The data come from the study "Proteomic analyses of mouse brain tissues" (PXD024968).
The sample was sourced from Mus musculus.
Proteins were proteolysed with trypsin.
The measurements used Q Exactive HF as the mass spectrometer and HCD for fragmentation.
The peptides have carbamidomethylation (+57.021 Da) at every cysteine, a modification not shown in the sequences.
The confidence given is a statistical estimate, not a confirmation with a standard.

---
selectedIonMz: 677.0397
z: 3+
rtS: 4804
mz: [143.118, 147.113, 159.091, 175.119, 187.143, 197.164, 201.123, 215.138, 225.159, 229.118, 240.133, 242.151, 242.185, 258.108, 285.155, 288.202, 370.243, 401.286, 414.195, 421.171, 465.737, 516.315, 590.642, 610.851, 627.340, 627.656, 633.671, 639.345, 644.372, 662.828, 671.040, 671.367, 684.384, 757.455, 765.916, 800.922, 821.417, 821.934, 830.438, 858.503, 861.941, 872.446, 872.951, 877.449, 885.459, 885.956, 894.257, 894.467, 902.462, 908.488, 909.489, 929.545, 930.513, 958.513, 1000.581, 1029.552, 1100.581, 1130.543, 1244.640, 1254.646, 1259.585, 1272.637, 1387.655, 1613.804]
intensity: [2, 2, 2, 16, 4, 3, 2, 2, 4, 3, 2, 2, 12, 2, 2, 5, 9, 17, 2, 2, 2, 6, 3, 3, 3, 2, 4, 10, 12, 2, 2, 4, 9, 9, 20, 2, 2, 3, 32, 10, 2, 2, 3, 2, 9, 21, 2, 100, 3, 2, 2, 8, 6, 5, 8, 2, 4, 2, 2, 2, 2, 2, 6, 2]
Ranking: unassigned
Observed mass: 2028.097 Da